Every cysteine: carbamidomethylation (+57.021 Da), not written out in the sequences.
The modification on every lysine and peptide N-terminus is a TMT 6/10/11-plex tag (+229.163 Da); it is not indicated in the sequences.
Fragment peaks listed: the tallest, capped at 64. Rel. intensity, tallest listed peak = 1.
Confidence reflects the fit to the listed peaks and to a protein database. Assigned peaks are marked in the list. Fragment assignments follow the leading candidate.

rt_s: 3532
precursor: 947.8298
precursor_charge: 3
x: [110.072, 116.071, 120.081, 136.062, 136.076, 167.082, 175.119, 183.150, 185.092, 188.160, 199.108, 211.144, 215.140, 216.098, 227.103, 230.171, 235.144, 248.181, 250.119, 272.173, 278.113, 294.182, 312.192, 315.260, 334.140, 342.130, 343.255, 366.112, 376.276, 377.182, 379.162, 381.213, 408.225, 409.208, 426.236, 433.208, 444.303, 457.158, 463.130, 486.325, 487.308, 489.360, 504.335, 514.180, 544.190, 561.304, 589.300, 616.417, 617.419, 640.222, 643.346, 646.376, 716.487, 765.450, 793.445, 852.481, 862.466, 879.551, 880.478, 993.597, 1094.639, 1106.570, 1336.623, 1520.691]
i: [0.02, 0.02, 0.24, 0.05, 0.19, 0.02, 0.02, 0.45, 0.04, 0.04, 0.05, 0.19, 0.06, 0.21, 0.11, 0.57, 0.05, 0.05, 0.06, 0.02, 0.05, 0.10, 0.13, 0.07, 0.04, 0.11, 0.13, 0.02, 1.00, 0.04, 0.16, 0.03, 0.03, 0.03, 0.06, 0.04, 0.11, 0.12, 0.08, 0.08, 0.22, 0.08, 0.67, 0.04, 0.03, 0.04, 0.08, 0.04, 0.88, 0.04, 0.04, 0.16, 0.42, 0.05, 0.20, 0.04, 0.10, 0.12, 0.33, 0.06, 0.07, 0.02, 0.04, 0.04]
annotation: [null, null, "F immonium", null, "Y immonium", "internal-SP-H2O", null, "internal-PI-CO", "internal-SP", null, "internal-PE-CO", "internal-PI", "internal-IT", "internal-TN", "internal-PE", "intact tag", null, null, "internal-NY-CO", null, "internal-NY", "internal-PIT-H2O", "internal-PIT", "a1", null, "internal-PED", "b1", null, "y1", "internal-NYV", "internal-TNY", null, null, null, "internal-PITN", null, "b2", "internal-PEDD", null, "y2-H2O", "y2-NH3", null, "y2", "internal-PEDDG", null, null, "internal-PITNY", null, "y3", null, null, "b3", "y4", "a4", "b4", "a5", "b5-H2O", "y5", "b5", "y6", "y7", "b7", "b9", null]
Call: LTW[Oxidation]FSPEDDGGSPITNYVIQK
Match probability: 90%
Chemical formula: C124[13C]8H199N27[15N]2O40; Calculated monoisotopic mass: 2840.4638 Da; Precursor error: +1.3 ppm; Share of listed intensity explained: 90%; Backbone bonds with an ion: 14 of 20; Protein: Titin (Ttn, A2ASS6); Residues: 18424-18444; Organism: Mus musculus; Neutral mass: 2840.468 Da; Residues whose order the peaks leave open: P6-E7, G10-I14

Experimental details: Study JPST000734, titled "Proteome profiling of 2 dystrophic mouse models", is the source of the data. Species: Mus musculus. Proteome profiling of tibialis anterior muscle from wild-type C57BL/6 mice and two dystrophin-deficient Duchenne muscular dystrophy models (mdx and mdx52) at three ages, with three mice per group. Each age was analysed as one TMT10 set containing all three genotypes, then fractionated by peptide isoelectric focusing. Sample details: strain: C57BL/6 background; material: tibialis anterior muscle; health: mixed: healthy and Duchenne muscular dystrophy models; multiplexed genotypes: wild type, mdx, mdx52 (3 mice each); fraction: IEF fraction 18. The digesting enzyme was trypsin. Which instrument and fragmentation? Q Exactive and HCD.